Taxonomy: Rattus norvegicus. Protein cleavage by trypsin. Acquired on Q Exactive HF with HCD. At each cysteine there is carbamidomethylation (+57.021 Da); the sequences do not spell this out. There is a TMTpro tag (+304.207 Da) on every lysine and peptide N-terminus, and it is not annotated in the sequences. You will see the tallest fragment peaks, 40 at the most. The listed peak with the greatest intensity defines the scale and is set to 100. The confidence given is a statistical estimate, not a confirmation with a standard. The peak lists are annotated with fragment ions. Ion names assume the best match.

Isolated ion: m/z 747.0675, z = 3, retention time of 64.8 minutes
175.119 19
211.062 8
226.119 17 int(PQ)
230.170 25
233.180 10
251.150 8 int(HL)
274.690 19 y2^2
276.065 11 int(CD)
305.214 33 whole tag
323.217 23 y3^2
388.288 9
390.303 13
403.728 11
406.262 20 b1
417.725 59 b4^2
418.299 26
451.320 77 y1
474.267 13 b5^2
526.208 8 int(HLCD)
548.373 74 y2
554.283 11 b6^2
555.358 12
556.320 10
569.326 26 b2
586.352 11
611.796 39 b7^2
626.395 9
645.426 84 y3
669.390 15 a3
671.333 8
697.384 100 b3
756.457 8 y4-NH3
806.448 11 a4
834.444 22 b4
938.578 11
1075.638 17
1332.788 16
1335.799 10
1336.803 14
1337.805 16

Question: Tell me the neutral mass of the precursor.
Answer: M = (m/z − 1.00728) × 3 = 2238.181 Da.

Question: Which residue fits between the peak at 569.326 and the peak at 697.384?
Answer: They sit 128.058 apart, and that matches glutamine (Q) (residue mass 128.059).

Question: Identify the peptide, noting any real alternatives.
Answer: TYQHLCDFPQPPK
Reliability: 0.99

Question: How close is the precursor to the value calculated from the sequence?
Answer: The theoretical value, m/z 747.0657, yields a relative error of +2.4 ppm.